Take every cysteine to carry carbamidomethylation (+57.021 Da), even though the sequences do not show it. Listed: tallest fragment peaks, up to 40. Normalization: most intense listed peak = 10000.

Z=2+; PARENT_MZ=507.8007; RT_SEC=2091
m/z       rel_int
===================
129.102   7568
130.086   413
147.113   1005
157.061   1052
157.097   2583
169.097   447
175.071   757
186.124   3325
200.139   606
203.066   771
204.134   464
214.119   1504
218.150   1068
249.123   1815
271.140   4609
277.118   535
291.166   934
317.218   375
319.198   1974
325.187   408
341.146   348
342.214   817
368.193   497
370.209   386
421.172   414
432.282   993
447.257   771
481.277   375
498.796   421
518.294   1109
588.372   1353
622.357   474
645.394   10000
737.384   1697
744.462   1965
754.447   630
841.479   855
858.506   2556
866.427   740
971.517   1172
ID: GVNVGGVITAK
Estimated probability: 99%
Chemical formula: C44H79N13O14
Mass error: -0.1 ppm
Matched intensity: 74%
Bond coverage: 8 of 10
Organism: Sulfurospirillum multivorans
Order not shown by the fragments: G1-V2, G6-V7
Interpreted peaks: {"129.102": "a2", "130.086": "y1-NH3", "147.113": "y1", "157.097": "b2", "186.124": "VN-CO internal", "200.139": "y2-H2O", "214.119": "VN internal", "218.150": "y2", "271.140": "b3", "319.198": "y3", "342.214": "a4", "370.209": "b4", "432.282": "y4", "498.796": "p-H2O 2+", "588.372": "y6", "645.394": "y7", "744.462": "y8", "841.479": "y9-NH3", "858.506": "y9"}

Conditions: Species in the dataset: Sulfurospirillum multivorans and Sulfurospirillum cavolei NBRC 109482. Sample details: material: cells; extract: crude extract, short SDS gel cleanup. Protein cleavage by trypsin. The peptide ions were fragmented by HCD; the mass spectrometer was Orbitrap Fusion.